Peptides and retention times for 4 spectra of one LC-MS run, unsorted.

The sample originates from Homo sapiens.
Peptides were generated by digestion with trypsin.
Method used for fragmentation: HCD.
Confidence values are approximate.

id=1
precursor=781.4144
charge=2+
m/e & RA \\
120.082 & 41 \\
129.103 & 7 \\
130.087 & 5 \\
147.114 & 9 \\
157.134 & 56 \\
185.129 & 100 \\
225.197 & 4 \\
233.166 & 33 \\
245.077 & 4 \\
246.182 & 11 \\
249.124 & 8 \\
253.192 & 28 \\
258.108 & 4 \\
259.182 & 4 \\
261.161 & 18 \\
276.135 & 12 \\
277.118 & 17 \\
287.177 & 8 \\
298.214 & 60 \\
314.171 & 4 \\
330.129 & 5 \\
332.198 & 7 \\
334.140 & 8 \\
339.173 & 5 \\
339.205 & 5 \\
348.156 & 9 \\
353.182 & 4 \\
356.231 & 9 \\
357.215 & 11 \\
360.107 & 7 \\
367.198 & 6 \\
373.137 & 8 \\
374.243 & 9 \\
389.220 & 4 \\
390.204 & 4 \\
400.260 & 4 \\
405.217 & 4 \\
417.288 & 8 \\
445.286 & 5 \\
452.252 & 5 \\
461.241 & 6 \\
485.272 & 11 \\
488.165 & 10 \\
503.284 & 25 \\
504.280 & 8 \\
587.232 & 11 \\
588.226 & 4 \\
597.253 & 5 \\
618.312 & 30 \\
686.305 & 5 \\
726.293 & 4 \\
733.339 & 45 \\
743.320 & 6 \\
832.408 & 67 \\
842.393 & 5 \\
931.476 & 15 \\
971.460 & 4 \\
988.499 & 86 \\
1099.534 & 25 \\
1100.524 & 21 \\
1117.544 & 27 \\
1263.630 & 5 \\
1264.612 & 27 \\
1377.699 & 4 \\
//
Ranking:
* ALLFQ[Deamidated]GVVDDEQVK, 0.99
Fragment ions: [(147.11, "y1"), (246.18, "y2"), (374.24, "y3"), (503.28, "y4"), (618.31, "y5"), (733.34, "y6"), (832.41, "y7"), (931.48, "y8"), (988.50, "y9"), (1117.54, "y10"), (1264.61, "y11"), (1377.70, "y12"), (185.13, "b2"), (298.21, "b3"), (445.29, "b4"), (129.10, "y1-H2O"), (130.09, "y1-NH3"), (356.23, "y3-H2O"), (357.22, "y3-NH3"), (485.27, "y4-H2O"), (1099.53, "y10-H2O"), (1100.52, "y10-NH3"), (157.13, "a2"), (417.29, "a4"), (233.17, "int. LF-CO"), (245.08, "int. DE"), (249.12, "int. FQ[Deamidated]-CO"), (258.11, "int. EQ"), (261.16, "int. LF"), (277.12, "int. FQ[Deamidated]"), (314.17, "int. VVD"), (330.13, "int. VDD"), (334.14, "int. FQ[Deamidated]G"), (360.11, "int. DDE"), (373.14, "int. DEQ"), (390.20, "int. LFQ[Deamidated]"), (488.17, "int. DDEQ"), (120.08, "immonium F")]
RT: 50.1 min

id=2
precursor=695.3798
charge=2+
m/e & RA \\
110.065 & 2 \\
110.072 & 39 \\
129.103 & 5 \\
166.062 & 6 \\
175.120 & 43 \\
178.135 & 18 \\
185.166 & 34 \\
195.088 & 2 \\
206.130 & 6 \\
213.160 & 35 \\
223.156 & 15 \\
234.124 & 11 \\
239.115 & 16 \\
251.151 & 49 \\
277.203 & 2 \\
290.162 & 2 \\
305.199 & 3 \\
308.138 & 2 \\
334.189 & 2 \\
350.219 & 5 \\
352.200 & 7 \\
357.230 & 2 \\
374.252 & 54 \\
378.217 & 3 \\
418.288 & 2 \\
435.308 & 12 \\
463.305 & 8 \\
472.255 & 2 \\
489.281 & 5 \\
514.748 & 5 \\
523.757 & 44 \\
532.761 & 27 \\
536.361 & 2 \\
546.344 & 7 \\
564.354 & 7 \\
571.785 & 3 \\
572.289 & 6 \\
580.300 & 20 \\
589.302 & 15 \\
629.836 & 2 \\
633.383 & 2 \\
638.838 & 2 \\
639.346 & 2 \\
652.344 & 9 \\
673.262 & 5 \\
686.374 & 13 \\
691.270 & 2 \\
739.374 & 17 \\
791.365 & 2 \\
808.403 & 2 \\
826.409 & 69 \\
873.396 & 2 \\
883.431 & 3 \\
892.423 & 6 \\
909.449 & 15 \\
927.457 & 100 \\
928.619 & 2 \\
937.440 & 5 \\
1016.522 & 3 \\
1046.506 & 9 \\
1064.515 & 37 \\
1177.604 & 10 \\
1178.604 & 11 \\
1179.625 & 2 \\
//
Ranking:
* LVLHTSSYDAKR, 0.99
Fragment ions: [(175.12, "y1"), (374.25, "y3"), (489.28, "y4"), (652.34, "y5"), (739.37, "y6"), (826.41, "y7"), (927.46, "y8"), (1064.52, "y9"), (532.76, "y9^2+"), (1177.60, "y10"), (589.30, "y10^2+"), (638.84, "y11^2+"), (213.16, "b2"), (463.31, "b4"), (564.35, "b5"), (357.23, "y3-NH3"), (472.26, "y4-NH3"), (808.40, "y7-H2O"), (909.45, "y8-H2O"), (1046.51, "y9-H2O"), (523.76, "y9-H2O^2+"), (580.30, "y10-H2O^2+"), (629.84, "y11-H2O^2+"), (546.34, "b5-H2O"), (185.17, "a2"), (435.31, "a4"), (536.36, "a5"), (686.37, "p-H2O^2+"), (223.16, "int. LH-CO"), (239.12, "int. HT"), (251.15, "int. LH"), (334.19, "int. LHT-H2O"), (350.22, "int. VLH"), (352.20, "int. LHT"), (110.07, "immonium H"), (639.35, "y11^2+ isotope"), (1178.60, "y10 isotope")]
RT: 26.7 min

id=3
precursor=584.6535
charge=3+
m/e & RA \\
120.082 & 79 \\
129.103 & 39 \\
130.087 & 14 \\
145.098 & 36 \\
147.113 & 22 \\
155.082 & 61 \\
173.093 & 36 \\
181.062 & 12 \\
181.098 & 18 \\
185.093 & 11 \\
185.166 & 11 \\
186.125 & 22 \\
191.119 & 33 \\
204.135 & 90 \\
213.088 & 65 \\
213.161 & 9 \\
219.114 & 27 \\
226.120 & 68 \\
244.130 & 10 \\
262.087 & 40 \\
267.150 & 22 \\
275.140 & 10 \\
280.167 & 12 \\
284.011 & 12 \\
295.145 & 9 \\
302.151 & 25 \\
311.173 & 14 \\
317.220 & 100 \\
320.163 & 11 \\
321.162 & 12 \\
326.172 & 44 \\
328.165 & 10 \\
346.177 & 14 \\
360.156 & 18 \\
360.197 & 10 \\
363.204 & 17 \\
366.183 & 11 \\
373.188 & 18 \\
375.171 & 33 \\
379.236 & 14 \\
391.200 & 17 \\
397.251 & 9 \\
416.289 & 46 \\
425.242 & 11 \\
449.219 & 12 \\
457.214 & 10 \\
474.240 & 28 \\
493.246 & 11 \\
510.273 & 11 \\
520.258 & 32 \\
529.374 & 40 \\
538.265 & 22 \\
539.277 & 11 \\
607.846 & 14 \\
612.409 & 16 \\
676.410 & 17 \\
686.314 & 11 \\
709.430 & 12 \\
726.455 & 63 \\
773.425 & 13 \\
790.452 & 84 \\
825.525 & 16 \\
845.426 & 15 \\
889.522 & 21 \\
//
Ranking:
* ATAFFPDLVNM[Oxidation]LVLGK, 0.99
Fragment ions: [(147.11, "y1"), (204.14, "y2"), (317.22, "y3"), (416.29, "y4"), (529.37, "y5"), (676.41, "y6"), (790.45, "y7"), (889.52, "y8"), (607.85, "y11^2+"), (173.09, "b2"), (244.13, "b3"), (391.20, "b4"), (538.27, "b5"), (129.10, "y1-H2O"), (130.09, "y1-NH3"), (186.13, "y2-H2O"), (612.41, "y6-CH4SO"), (726.46, "y7-CH4SO"), (773.43, "y7-NH3"), (825.53, "y8-CH4SO"), (155.08, "b2-H2O"), (226.12, "b3-H2O"), (373.19, "b4-H2O"), (520.26, "b5-H2O"), (845.43, "b8-H2O"), (145.10, "a2"), (363.20, "a4"), (510.27, "a5"), (185.09, "int. PD-CO"), (185.17, "int. LV-CO"), (191.12, "int. AF-CO"), (213.09, "int. PD"), (213.16, "int. LV"), (219.11, "int. AF"), (262.09, "int. NM[Oxidation]"), (267.15, "int. FF-CO"), (295.15, "int. FF"), (302.15, "int. TAF-H2O"), (320.16, "int. TAF"), (326.17, "int. PDL"), (360.16, "int. FPD"), (360.20, "int. M[Oxidation]LV"), (366.18, "int. AFF"), (375.17, "int. NM[Oxidation]L"), (425.24, "int. PDLV"), (474.24, "int. LVNM[Oxidation]"), (120.08, "immonium F")]
RT: 61.5 min

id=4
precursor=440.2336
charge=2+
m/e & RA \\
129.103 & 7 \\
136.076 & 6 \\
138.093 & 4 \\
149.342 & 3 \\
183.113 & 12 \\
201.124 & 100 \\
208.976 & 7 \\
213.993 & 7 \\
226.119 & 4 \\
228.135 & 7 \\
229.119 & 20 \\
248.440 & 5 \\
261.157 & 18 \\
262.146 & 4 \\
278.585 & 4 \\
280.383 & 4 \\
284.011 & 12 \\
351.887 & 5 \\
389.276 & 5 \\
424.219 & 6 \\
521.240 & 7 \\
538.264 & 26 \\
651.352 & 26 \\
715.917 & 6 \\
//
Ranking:
* DLINYNK, 0.98
Fragment ions: [(261.16, "y2"), (424.22, "y3"), (538.26, "y4"), (651.35, "y5"), (229.12, "b2"), (129.10, "y1-H2O"), (521.24, "y4-NH3"), (201.12, "a2"), (228.14, "int. IN"), (136.08, "immonium Y")]
RT: 64.2 min